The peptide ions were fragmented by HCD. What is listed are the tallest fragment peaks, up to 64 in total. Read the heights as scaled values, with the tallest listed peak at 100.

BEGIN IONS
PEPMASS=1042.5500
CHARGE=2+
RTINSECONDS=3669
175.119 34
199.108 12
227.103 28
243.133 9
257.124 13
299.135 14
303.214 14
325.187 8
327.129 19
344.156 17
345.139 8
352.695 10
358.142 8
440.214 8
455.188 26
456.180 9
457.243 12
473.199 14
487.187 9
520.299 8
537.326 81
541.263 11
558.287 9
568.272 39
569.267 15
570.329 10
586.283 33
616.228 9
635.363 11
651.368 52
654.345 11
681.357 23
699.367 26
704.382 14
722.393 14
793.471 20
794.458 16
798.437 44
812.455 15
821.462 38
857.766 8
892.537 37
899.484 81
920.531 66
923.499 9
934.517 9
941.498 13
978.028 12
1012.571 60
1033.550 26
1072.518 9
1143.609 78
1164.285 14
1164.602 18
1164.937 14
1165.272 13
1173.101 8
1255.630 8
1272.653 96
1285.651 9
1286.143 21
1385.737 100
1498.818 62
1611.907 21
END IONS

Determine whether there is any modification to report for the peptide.
No modification to report.

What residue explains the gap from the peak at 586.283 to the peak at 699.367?
The gap amounts to 113.084; the matching residue is leucine or isoleucine (L/I) at residue mass 113.084.

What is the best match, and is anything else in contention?
ESGAQLLLEMLTFNPHKR
Conf.: confident, 99%

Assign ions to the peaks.
mz,ion
175.119,y1
303.214,y2
537.326,y4
651.368,y5
798.437,y6
899.484,y7
1012.571,y8
1143.609,y9
1272.653,y10
1385.737,y11
1498.818,y12
1611.907,y13
934.517,y16 2+
978.028,y17 2+
345.139,b4
473.199,b5
586.283,b6
699.367,b7
812.455,b8
941.498,b9
520.299,y4-NH3
1255.630,y10-NH3
327.129,b4-H2O
455.188,b5-H2O
568.272,b6-H2O
681.357,b7-H2O
558.287,a6
1033.550,prec-H2O 2+
243.133,internal-LE
257.124,internal-GAQ
344.156,internal-SGAQ

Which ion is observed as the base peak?
m/z: 1385.737 | Ion: y11 | Description: the last 11 residues (LEMLTFNPHKR), charge 1+